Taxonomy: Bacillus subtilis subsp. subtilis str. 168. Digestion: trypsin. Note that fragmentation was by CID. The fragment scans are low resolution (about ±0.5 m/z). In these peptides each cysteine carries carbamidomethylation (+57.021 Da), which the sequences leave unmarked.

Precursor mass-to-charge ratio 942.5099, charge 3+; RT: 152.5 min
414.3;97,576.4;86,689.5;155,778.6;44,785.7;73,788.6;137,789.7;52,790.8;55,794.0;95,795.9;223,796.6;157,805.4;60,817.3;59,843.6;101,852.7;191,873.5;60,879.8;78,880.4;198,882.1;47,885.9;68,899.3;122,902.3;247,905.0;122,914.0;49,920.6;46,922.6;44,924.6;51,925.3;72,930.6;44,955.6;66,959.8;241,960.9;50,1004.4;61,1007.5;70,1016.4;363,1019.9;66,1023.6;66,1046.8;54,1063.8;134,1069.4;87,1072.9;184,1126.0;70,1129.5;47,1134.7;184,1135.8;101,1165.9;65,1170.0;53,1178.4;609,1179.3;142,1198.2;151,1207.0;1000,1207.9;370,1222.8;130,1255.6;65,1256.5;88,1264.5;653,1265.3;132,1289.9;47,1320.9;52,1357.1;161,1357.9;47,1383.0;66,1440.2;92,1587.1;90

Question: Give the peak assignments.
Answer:
576.4,y5+
689.5,y6+ +I
788.6,y7+ +V
1063.8,y9+ +QF
1134.7,y10+ +A
1320.9,y12+ +GE
795.9,y14++ +RN
852.7,y15++ +I
902.3,y16++ +V
959.8,y17++ +D
1016.4,y18++ +L
1072.9,y19++ +L
1178.4,y21++ +PN
1207.0,y22++ +G
1264.5,y23++ +D
1357.1,y25++ +GQ
905.0,y25+++
414.3,b4+
1023.6,b10+
882.1,b17++
1019.9,b19++ +QF
1069.4,b20++ +V
1126.0,b21++ +I
1289.9,b24++ +NTL
778.6,b8-NH3+
843.6,y15-H2O++ or y23+++
789.7,y7+ 13C
1135.8,y10+ 13C

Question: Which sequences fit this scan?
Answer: IGQDGPNLLDVIRNGEAQFVINTLTK - very high, 99%

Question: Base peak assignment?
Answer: m/z 1207.0 represents y22++, namely the last 22 residues (GPNLLDVIRNGEAQFVINTLTK), charge 2+.